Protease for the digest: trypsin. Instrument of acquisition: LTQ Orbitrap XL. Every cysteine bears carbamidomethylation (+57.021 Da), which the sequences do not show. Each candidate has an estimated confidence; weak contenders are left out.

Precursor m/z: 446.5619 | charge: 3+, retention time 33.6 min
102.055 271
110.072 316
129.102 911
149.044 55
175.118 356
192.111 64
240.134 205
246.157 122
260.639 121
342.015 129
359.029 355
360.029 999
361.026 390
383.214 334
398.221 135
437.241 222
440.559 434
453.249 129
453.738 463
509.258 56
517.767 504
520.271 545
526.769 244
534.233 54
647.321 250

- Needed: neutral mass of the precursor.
  Subtract 1.00728 from the m/z and multiply the result by 3: 1336.664 Da.

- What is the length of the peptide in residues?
  Length: 11 residues.

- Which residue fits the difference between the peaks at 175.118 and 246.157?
  The gap amounts to 71.039; the matching residue is alanine (A) at residue mass 71.037.

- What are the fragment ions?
  102.055 a1 | 110.072 H immonium | 175.118 y1 | 192.111 y3^2 | 246.157 y2 | 260.639 y4^2 | 383.214 y3 | 398.221 y6^2 | 440.559 precursor-18^3 | 453.738 y7-17^2 | 517.767 y8-18^2 | 520.271 y4 | 526.769 y8^2

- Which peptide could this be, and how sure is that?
  #1 EGVEQFKHHAR - 99%

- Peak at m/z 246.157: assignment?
  Ion y2 is the peak at m/z 246.157: the last 2 residues (AR), charge 1+.

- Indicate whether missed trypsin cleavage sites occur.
  The number of missed sites is 1: after K7.

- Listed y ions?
  y1, y2, y3, y4, y6 and y8.

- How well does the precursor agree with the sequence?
  Against the calculated m/z of 446.5618, the error is +0.2 ppm.